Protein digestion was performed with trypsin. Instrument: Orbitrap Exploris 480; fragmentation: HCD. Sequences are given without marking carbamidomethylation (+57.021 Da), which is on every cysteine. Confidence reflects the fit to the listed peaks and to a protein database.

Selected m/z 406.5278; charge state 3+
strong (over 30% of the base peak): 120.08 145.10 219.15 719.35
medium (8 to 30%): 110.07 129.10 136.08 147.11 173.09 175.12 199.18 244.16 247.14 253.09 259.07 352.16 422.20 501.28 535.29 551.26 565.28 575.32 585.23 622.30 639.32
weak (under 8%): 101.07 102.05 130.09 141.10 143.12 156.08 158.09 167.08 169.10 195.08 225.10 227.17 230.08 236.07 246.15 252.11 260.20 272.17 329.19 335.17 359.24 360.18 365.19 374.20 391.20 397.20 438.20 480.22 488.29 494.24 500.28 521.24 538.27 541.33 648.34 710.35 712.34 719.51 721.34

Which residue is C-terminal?
Arginine (R).

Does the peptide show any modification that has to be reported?
Negative.

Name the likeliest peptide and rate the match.
FVDHPAASSMR
Probability: 0.99
Other contenders: none close

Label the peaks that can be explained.
y1 175.12
y4 480.22
y5 551.26
y6 622.30
y7 719.35
y7^2+ 360.18
b2 247.14
y1-NH3 158.09
a2 219.15
int VDH 352.16
immonium H 110.07
immonium F 120.08

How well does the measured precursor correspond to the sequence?
Taking 406.5292 as the calculated m/z, the error equals -3.5 ppm.

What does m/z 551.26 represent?
You are looking at y5 at m/z 551.26, which corresponds to the last 5 residues (ASSMR), charge 1+.

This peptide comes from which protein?
Transmembrane acid tolerance protein (lpiA, Q1MC47, Rhizobium johnstonii), residues 325 to 335 (shared; other genes: 7).

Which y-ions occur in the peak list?
y1, y4, y5, y6 and y7.